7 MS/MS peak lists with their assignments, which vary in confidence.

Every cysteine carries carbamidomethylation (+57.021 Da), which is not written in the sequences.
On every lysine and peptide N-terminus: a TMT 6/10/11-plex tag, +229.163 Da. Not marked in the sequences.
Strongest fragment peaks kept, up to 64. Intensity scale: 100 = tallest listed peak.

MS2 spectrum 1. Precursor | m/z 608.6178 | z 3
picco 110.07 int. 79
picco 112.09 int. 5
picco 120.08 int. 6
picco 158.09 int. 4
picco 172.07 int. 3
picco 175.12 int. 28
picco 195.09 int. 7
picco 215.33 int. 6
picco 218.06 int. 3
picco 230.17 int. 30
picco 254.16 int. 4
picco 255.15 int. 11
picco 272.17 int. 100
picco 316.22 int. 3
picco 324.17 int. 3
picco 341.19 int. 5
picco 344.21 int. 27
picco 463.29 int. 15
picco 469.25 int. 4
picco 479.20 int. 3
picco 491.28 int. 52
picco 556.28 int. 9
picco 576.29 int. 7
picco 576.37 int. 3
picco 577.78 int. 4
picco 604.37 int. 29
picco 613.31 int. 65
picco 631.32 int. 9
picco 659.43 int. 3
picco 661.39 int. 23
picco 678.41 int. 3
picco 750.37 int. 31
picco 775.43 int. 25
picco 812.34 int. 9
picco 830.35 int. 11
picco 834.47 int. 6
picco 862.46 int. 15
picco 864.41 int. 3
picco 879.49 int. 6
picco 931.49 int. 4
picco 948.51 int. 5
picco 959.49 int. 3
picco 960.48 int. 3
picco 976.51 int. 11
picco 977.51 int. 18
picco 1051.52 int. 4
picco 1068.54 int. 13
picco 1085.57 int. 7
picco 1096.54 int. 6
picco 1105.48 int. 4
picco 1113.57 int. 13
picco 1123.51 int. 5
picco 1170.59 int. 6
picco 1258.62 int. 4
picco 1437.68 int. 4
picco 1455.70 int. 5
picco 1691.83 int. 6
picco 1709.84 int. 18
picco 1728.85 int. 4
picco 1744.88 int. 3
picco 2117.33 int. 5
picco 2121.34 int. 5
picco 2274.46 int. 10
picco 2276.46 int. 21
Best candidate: NFIGNSNHGSQS(ph)PR (prob. 0.99)
Calculated mass: 1822.8315 Da; Share of listed intensity explained: 76%; Taxon: Homo sapiens
Marked peaks: 110.07 is imm H; 112.09 is imm R-NH3; 120.08 is imm F; 158.09 is y1-NH3; 172.07 is int(GN); 175.12 is y1; 195.09 is int(HG); 230.17 is intact tag; 254.16 is y2-H2O; 255.15 is y2-NH3; 272.17 is y2; 316.22 is a1; 341.19 is y3-H3PO4; 344.21 is b1; 463.29 is a2; 469.25 is y4-H3PO4; 491.28 is b2; 556.28 is y5-H3PO4; 576.37 is a3; 604.37 is b3; 613.31 is y6-H3PO4; 661.39 is b4; 750.37 is y7-H3PO4; 775.43 is b5; 834.47 is a6; 862.46 is b6; 864.41 is y8-H3PO4; 948.51 is a7; 976.51 is b7; 1085.57 is a8; 1096.54 is b8-NH3; 1113.57 is b8; 1170.59 is b9

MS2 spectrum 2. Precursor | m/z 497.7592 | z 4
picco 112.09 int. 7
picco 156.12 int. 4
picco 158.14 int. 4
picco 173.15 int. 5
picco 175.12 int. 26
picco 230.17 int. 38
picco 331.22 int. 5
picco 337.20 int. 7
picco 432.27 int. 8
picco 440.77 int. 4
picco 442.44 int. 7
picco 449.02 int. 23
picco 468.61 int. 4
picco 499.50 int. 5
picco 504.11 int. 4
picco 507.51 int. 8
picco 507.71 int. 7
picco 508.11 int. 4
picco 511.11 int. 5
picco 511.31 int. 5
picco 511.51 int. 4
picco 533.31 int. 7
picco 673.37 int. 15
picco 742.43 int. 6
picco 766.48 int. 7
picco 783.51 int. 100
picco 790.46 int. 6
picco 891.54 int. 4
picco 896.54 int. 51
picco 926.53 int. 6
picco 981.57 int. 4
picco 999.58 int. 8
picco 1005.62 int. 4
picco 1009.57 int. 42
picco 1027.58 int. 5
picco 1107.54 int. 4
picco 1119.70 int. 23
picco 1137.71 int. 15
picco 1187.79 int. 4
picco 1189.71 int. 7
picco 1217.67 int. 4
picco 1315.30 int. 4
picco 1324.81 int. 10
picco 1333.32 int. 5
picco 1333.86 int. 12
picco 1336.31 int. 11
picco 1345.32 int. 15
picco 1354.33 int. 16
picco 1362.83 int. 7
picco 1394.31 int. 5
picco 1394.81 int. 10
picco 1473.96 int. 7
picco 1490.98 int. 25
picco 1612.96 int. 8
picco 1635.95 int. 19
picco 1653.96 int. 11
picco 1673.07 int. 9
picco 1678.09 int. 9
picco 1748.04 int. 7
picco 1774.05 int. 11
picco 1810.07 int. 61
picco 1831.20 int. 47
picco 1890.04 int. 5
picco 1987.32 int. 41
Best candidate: TTTAS(ph)PRT(ph)PGPKR (prob. 0.98)
Calculated mass: 1987.0059 Da; Share of listed intensity explained: 29%; Taxon: Homo sapiens
Marked peaks: 112.09 is imm R-NH3; 175.12 is y1; 230.17 is intact tag; 331.22 is b1; 432.27 is b2; 533.31 is b3; 673.37 is b5-H3PO4; 766.48 is y5-NH3; 783.51 is y5; 926.53 is b7-H3PO4; 1107.54 is b8-H3PO4; 1119.70 is y8-H3PO4; 1217.67 is y8

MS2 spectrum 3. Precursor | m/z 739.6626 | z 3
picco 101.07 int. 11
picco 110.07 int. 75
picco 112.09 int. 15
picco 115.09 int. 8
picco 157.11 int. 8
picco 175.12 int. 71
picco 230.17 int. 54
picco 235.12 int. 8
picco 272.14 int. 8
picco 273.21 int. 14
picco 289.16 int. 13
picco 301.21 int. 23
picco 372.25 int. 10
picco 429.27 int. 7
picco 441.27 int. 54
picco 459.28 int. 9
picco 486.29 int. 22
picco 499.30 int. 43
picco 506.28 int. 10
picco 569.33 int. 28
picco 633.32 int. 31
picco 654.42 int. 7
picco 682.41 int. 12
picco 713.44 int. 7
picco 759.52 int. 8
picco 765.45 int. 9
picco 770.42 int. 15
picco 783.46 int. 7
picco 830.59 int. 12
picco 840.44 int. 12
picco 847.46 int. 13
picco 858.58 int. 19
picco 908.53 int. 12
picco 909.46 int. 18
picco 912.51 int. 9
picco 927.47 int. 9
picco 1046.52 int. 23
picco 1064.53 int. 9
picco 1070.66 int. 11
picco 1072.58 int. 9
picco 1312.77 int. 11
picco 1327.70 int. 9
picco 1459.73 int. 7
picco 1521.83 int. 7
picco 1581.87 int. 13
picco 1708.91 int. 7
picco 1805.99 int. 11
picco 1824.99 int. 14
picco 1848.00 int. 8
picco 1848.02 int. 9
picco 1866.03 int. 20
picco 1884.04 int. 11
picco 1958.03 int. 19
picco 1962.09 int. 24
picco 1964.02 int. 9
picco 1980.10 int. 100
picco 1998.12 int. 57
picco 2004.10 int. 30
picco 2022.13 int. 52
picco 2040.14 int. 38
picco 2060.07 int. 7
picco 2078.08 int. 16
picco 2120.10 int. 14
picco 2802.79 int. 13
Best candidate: AGAGM(ox)IT(ph)QHSSNAS(ph)PINR (prob. 0.70); AGAGM(ox)IT(ph)QHSS(ph)NASPINR (prob. 0.15); AGAGM(ox)ITQHS(ph)SNAS(ph)PINR (prob. 0.05)
Taxon: Homo sapiens
Marked peaks (top candidate): 101.07 is imm Q; 110.07 is imm H; 112.09 is imm R-NH3; 157.11 is y1-H2O; 175.12 is y1; 230.17 is intact tag; 272.14 is y2-NH3; 273.21 is a1; 289.16 is y2; 301.21 is b1; 429.27 is b3; 486.29 is b4; 499.30 is y4; 569.33 is b5-CH4SO; 633.32 is b5; 682.41 is b6-CH4SO; 840.44 is y8-H3PO4; 927.47 is y9-H3PO4; 1064.53 is y10-H3PO4

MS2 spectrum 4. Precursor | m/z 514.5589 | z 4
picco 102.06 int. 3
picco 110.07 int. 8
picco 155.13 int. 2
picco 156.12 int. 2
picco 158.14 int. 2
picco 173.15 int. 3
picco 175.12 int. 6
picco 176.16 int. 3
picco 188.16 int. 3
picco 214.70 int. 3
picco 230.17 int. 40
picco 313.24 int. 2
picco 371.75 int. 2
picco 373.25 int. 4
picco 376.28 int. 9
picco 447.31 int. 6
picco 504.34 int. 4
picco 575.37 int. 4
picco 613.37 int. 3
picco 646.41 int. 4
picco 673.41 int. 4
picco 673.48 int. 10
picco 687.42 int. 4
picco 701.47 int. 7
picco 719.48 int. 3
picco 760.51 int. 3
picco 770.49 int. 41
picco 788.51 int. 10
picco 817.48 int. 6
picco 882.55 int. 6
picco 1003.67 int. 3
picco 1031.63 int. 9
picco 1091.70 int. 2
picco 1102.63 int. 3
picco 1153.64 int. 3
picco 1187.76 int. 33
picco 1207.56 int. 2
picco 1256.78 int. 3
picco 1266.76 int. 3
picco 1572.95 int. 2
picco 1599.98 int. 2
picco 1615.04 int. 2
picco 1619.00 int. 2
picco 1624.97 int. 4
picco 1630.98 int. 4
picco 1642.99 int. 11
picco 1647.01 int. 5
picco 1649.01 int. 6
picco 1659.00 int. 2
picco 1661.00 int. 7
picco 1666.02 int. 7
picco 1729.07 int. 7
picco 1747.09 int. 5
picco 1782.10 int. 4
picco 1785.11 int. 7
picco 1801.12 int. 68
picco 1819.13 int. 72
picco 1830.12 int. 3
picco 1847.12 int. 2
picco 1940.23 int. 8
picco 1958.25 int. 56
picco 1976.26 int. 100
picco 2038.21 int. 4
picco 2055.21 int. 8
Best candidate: NKS(ph)PSKAAQK (prob. 0.95)
Calculated mass: 2054.2061 Da; Share of listed intensity explained: 25%; Taxon: Homo sapiens
Marked peaks: 230.17 is intact tag; 376.28 is y1; 504.34 is y2; 575.37 is y3; 646.41 is y4; 673.48 is a2; 701.47 is b2; 770.49 is b3-H3PO4; 1003.67 is y5; 1187.76 is y7; 1256.78 is y8-H3PO4; 2055.21 is precursor

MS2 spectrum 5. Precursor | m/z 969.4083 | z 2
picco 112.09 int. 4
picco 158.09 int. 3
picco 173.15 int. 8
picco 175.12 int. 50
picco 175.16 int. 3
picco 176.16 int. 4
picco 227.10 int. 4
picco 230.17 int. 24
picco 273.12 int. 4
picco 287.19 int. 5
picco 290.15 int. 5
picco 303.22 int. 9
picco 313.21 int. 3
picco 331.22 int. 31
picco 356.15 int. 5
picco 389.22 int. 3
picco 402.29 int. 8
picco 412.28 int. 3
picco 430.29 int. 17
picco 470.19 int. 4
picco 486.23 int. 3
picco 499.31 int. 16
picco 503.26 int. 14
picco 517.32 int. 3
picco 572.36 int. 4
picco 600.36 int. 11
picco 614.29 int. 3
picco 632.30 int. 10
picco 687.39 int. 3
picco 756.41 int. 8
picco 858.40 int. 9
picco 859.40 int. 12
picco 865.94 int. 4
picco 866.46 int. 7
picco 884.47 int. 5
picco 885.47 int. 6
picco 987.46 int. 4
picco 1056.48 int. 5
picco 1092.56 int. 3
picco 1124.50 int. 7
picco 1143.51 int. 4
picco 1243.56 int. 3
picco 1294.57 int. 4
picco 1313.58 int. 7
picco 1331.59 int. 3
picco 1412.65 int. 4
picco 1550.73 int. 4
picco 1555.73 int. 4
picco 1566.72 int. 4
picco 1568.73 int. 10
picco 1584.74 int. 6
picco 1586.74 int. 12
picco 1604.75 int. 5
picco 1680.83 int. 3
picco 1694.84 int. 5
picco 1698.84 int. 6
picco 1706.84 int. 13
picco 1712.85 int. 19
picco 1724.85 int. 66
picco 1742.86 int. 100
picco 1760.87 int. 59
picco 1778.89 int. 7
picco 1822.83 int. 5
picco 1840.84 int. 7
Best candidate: TVS(ph)TSS(ph)QPEENVDR (prob. 0.75); TVST(ph)SS(ph)QPEENVDR (prob. 0.10); TVSTS(ph)S(ph)QPEENVDR (prob. 0.05)
Taxon: Homo sapiens
Marked peaks (top candidate): 112.09 is imm R-NH3; 158.09 is y1-NH3; 175.12 is y1; 230.17 is intact tag; 273.12 is y2-NH3; 290.15 is y2; 303.22 is a1; 331.22 is b1; 356.15 is int(PEE); 389.22 is y3; 402.29 is a2; 412.28 is b2-H2O; 430.29 is b2; 470.19 is int(PEEN); 486.23 is y4-NH3; 499.31 is b3-H3PO4; 503.26 is y4; 600.36 is b4-H3PO4; 614.29 is y5-H2O; 632.30 is y5; 687.39 is b5-H3PO4; 858.40 is y7; 1243.56 is y11-H3PO4

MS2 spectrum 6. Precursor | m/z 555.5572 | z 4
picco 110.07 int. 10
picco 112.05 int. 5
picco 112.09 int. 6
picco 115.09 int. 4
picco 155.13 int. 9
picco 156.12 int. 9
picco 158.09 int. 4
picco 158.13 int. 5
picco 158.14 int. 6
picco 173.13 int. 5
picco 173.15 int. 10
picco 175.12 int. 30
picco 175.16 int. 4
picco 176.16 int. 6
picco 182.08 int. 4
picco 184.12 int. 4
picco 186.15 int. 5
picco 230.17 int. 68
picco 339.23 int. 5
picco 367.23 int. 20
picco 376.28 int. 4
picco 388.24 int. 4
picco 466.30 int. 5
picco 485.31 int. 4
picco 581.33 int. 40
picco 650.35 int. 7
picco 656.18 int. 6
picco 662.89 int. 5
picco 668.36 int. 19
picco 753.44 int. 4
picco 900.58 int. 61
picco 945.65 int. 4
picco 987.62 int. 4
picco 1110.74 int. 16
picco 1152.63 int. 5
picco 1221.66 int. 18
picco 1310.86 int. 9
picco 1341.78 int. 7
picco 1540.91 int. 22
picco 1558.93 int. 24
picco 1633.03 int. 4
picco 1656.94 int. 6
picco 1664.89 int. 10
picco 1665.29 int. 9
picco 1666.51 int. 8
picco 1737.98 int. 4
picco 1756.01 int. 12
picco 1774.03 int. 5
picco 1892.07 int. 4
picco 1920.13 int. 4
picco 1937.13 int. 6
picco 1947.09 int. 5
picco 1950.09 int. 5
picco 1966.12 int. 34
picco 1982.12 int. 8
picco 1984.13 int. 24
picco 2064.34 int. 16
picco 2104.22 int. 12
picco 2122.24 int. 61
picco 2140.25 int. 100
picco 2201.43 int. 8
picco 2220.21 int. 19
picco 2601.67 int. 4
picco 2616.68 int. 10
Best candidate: HVDSLSQRS(ph)PKASLR (prob. 0.90)
Calculated mass: 2218.1989 Da; Share of listed intensity explained: 38%; Taxon: Homo sapiens
Marked peaks: 110.07 is imm H; 112.09 is imm R-NH3; 158.09 is y1-NH3; 175.12 is y1; 184.12 is b1^2; 230.17 is intact tag; 339.23 is a1; 367.23 is b1; 466.30 is b2; 485.31 is y7-H3PO4^2; 581.33 is b3; 650.35 is b4-H2O; 668.36 is b4; 900.58 is y6; 1152.63 is b8; 1221.66 is b9-H3PO4; 1540.91 is y12-H3PO4

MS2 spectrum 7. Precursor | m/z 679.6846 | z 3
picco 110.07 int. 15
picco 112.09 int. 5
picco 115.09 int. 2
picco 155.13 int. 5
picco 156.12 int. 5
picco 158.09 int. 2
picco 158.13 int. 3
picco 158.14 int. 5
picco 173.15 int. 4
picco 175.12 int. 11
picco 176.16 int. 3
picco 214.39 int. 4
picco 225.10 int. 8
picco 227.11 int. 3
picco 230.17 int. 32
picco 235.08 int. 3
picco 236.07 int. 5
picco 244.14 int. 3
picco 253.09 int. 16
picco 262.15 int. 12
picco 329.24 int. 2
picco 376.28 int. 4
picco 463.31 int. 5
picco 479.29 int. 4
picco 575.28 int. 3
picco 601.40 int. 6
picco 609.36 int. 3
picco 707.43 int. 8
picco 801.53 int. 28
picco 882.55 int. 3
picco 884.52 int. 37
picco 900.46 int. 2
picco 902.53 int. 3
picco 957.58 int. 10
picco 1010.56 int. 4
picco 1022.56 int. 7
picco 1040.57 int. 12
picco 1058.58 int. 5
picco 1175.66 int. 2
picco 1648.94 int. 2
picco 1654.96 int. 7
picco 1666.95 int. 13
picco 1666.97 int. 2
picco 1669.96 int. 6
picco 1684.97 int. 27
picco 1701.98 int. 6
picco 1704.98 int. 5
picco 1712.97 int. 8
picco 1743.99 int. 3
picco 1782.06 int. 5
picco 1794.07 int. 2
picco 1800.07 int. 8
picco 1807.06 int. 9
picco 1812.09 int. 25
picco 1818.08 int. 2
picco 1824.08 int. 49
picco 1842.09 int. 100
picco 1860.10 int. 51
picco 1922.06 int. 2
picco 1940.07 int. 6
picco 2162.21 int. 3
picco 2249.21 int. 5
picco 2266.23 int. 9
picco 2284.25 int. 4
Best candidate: VKDSS(ph)PGEKS(ph)R (prob. 0.75); VKDS(ph)SPGEKS(ph)R (prob. 0.25)
Taxon: Homo sapiens
Marked peaks (top candidate): 112.09 is imm R-NH3; 158.09 is y1-NH3; 175.12 is y1; 230.17 is intact tag; 244.14 is y2-H3PO4; 329.24 is b1; 479.29 is b5-H3PO4^2; 601.40 is y3-H3PO4; 801.53 is b3; 884.52 is y6-H3PO4; 957.58 is b5-H3PO4

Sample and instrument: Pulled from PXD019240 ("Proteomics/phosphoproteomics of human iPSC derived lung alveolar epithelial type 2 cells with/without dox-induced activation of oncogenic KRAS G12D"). This one is from Homo sapiens. Digestion enzyme: trypsin. The experiment used Q Exactive HF-X as its mass spectrometer. Multiply charged fragments may be listed at their singly charged m/z, since the data were charge-deconvoluted.